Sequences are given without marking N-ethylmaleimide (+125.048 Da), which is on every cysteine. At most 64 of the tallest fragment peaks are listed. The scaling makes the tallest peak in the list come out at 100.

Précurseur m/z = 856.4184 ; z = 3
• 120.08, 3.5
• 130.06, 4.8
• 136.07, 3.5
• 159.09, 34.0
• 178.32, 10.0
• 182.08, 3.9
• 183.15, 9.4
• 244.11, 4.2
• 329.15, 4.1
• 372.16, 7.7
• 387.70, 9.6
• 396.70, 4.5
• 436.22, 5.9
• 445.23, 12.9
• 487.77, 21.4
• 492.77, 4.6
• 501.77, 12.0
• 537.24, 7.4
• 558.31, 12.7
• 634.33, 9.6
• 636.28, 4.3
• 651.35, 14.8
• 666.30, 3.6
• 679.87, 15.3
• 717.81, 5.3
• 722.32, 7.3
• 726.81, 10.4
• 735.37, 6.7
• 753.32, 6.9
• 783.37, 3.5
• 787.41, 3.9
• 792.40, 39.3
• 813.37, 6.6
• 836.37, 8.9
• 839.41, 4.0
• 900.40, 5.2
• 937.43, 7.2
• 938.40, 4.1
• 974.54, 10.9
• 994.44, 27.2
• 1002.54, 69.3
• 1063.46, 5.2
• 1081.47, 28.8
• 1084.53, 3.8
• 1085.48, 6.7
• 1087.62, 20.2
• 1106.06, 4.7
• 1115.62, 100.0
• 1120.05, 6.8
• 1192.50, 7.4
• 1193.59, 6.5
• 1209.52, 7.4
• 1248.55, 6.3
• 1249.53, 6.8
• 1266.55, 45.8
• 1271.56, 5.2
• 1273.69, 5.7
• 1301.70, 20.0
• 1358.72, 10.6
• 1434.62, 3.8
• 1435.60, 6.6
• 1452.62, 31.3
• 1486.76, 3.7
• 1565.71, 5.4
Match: RVSYQTGPIIWGQSGTNGQHAFY
Conf.: 0.99
Calculated monoisotopic mass: 2566.2353 Da; Explained intensity: 86%; Cleavages seen: 17 of 22; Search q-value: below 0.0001; Measured neutral mass: 2566.233 Da; Cleavage: one end was not made by the enzyme; Stretches of unproven order: R1-Q5, G18-Q19
Fragment ions: 182.08 = y1; 329.15 = y2; 537.24 = y4; 722.32 = y6; 836.37 = y7; 937.43 = y8; 994.44 = y9; 1081.47 = y10; 1209.52 = y11; 1266.55 = y12; 1452.62 = y13; 726.81 = y13++; 1565.71 = y14; 783.37 = y14++; 634.33 = b5; 735.37 = b6; 792.40 = b7; 396.70 = b7++; 445.23 = b8++; 1002.54 = b9; 501.77 = b9++; 1115.62 = b10; 558.31 = b10++; 1301.70 = b11; 651.35 = b11++; 1358.72 = b12; 679.87 = b12++; 787.41 = b14++; 1084.53 = b20++; 1120.05 = b21++; 1193.59 = b22++; 1063.46 = y10-H2O; 1192.50 = y11-NH3; 1249.53 = y12-NH3; 1434.62 = y13-H2O; 1435.60 = y13-NH3; 717.81 = y13-H2O++; 120.08 = b2-NH3++; 387.70 = b7-H2O++; 436.22 = b8-H2O++; 492.77 = b9-H2O++; 974.54 = a9; 1087.62 = a10; 244.11 = int. WG; 372.16 = int. WGQ; 136.07 = immonium Y; 159.09 = immonium W

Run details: The study covers Yarrowia lipolytica and Rhodotorula toruloides. The digest was prepared with trypsin. The technique used to fragment the peptides was HCD.